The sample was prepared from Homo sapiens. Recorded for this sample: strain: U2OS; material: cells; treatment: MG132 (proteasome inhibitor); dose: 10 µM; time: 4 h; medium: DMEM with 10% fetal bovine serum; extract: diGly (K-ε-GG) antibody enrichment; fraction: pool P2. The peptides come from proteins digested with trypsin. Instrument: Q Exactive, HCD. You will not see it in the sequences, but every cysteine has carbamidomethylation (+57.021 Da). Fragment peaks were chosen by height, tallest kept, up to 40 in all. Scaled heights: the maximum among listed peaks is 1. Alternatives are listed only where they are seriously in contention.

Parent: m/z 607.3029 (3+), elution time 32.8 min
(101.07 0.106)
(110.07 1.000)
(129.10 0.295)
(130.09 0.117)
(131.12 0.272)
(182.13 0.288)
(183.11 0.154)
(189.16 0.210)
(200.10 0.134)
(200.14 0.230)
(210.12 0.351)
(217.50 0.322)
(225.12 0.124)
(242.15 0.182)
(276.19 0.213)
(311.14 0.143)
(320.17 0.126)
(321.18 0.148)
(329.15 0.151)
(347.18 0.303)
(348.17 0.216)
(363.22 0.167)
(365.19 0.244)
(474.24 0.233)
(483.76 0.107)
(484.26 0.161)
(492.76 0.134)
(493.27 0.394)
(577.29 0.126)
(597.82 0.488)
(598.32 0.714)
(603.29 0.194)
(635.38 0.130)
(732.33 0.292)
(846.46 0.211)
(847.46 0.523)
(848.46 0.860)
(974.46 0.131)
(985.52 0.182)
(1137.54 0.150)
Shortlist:
* LQEAQLYK(gg)EEGNQR [probable, 90%]
Chemical formula: C76H122N24O28 | Precursor mass error: +0.5 ppm | Bond coverage: 6 of 13 | Source protein: Tetratricopeptide repeat protein 9C (TTC9C, Q8N5M4)
Ion assignments: imm. Q (101.07); b2-NH3 (225.12); b2 (242.15); y4 (474.24); y5 (603.29); y6 (732.33); y7 (974.46); y8 (1137.54)